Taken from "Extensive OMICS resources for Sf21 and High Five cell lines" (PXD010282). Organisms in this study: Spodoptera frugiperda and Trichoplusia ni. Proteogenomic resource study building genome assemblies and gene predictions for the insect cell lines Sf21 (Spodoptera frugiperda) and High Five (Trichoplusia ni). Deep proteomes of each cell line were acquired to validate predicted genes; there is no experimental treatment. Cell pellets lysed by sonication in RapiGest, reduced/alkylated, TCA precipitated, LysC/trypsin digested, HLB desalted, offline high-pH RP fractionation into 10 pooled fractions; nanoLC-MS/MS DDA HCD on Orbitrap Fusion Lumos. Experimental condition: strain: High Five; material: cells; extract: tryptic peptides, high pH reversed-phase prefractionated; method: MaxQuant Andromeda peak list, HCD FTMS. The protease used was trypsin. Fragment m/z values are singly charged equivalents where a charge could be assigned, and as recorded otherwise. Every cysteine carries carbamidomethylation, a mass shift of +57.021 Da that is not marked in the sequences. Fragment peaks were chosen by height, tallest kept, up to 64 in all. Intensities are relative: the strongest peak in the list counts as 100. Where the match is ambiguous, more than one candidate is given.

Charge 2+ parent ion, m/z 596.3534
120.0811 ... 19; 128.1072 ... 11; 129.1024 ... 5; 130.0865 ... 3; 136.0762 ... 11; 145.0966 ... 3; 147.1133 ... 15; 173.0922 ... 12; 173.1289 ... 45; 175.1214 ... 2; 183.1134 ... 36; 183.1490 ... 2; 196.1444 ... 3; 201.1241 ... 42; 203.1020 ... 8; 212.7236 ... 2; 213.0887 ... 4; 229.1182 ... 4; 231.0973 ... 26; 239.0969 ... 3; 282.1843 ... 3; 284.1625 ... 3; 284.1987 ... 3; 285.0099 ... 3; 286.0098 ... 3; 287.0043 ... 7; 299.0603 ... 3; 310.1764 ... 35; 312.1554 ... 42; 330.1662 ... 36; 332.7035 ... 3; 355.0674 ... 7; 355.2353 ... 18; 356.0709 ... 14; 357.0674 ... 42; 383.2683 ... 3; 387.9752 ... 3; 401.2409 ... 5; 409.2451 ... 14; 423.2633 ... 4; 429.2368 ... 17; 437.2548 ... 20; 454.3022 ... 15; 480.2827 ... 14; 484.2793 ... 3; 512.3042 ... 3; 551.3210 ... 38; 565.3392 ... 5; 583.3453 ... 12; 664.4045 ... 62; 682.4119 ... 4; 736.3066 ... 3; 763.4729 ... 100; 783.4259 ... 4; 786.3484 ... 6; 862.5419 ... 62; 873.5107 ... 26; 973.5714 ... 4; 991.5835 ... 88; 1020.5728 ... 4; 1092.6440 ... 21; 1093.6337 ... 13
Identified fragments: y1-18 129.10 | y1-17 130.09 | imm. Y 136.08 | y1 147.11 | a2 173.13 | b2-18 183.11 | b2 201.12 | int. TE-28 203.10 | int. TE-18 213.09 | int. EV 229.12 | int. TE 231.10 | int. VLA 284.20 | y2 310.18 | b3-18 312.16 | b3 330.17 | y6^2 332.70 | int. VLAA 355.24 | int. VVLA 383.27 | a4 401.24 | y3 409.25 | y8-17^2 423.26 | b4 429.24 | y4 480.28 | y5 551.32 | y6 664.40 | y7 763.47 | y8 862.54 | y9-18 973.57 | y9 991.58
Peptide: VTEVVLAAVYK
How sure: 0.99
PTMs: none
Formula: C56H94N12O16
Calculated monoisotopic mass: 1190.6911 Da
Matched intensity: 72%
Bond coverage: 9 of 10
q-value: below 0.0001
Measured neutral mass: 1190.692 Da
Residues the ladder does not order: V1-T2